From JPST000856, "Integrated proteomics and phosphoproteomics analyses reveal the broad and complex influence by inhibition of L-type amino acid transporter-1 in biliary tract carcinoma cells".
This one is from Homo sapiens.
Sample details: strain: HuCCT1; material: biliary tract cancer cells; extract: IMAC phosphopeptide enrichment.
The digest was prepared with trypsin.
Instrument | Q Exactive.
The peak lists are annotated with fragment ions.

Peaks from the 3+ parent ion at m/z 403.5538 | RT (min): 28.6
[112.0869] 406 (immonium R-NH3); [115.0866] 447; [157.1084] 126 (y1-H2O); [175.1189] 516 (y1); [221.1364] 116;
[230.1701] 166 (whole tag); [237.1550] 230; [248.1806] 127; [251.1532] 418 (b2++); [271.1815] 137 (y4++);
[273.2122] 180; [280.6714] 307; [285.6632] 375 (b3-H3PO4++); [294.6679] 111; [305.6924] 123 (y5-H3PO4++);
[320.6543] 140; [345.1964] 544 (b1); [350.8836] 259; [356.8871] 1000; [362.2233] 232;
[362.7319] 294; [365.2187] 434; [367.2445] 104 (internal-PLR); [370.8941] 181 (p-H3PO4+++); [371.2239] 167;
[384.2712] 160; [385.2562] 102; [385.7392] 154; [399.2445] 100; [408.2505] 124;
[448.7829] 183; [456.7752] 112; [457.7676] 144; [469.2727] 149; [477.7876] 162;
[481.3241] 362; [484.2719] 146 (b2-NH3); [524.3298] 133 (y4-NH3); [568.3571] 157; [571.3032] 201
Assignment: [TMT6plex]-DRS[Phospho]PLRR
Chance of being right: 98%
Competing matches: none found
Formula: C44[13C]4H87N17[15N]O16P
Precursor error: +0.5 ppm
Bonds covered: 4 of 6
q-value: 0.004
Observed mass: 1207.640 Da